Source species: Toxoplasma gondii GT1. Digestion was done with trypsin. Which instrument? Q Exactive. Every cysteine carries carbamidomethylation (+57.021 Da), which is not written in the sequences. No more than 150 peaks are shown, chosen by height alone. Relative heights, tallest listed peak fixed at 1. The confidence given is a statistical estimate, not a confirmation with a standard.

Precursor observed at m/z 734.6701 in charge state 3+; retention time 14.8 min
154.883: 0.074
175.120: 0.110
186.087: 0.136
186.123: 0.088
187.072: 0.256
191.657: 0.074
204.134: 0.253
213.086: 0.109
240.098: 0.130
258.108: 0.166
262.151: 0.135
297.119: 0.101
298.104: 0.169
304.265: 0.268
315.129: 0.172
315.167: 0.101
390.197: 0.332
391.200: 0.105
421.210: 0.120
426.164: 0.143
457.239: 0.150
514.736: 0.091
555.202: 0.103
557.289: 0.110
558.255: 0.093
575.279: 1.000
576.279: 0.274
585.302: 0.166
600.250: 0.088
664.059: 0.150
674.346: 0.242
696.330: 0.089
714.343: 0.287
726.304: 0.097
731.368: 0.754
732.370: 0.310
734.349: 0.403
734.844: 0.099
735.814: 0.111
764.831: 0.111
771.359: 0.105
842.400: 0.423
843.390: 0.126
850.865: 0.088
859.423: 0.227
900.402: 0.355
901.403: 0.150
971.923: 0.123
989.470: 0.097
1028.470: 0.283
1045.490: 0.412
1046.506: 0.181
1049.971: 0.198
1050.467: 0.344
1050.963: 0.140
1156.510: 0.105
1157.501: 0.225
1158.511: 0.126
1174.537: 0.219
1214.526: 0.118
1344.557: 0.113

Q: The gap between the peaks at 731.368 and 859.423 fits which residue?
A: The gap comes to 128.055. The residue that fits is glutamine (Q), residue mass 128.059.

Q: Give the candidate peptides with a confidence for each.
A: KQAEQEGEQEGEQGVGQGEGK (99%)

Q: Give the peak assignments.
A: 575.28 is y6; 731.37 is y8; 842.40 is y9-NH3; 1045.49 is y11; 900.40 is b8; 390.20 is y4; 732.37 is y8 M+1; 714.34 is b6; 1028.47 is b9; 576.28 is y6 M+1; 187.07 is internal-EG; 204.13 is y2; 674.35 is y7; 859.42 is y9; 1157.50 is b10; 1174.54 is y12; 315.13 is internal-QEG; 258.11 is internal-EQ; 585.30 is b5; 457.24 is b4; 901.40 is b8 M+1; 186.09 is internal-QG; 240.10 is internal-EQ-H2O; 1158.51 is b10 M+1; 421.21 is y9-H2O^2+; 1214.53 is b11; 764.83 is b14^2+; 771.36 is b7; 391.20 is y4 M+1; 1156.51 is y12-H2O; 297.12 is internal-QEG-H2O; 315.17 is y3-H2O; 558.26 is y6-NH3; 514.74 is b9^2+; 696.33 is b6-H2O; 186.12 is y2-H2O

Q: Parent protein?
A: E3 ubiquitin-protein ligase (TGGT1_203320, S7WAU3), residues 1903 to 1923.

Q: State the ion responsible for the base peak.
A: The peak at m/z 575.279 belongs to y6, i.e. the last 6 residues (GQGEGK), charge 1+.

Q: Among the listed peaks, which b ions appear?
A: b4, b5, b6, b7, b8, b9, b10, b11 and b14.